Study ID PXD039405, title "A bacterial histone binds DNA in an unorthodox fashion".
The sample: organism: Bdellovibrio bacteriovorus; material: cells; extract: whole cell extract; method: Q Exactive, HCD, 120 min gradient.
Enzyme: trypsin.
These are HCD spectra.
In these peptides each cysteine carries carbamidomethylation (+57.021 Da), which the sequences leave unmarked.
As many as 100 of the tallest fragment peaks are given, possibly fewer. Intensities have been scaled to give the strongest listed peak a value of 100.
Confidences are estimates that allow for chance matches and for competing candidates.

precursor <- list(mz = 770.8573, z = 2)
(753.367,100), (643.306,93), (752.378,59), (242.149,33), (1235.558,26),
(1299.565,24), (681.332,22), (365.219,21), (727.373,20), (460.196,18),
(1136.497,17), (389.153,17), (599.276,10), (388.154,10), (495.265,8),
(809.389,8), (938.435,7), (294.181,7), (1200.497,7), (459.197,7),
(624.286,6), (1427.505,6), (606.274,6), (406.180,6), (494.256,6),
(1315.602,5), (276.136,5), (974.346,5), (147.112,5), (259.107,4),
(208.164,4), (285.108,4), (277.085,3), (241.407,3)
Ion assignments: 242.15 b2, 681.33 y6, 809.39 y7, 938.44 y8, 1136.50 y10-CH4SO, 1200.50 y10, 1235.56 y11-CH4SO, 1299.57 y11
Top candidate: IQVDM[+15.9949]EQYANTGR
Reliability: 90%
Elemental formula: C63H101N19O24S | Mass error: +0.8 ppm | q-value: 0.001 | From protein: Peptidase C1A papain C-terminal domain-containing protein (B9G79_03160, A0A1Z3ND64) | Protein positions: 63-75 | Organism: Bdellovibrio bacteriovorus | Neutral mass: 1539.700 Da | Stretches of unproven order: I1-Q2, D4-M5, Y8-R13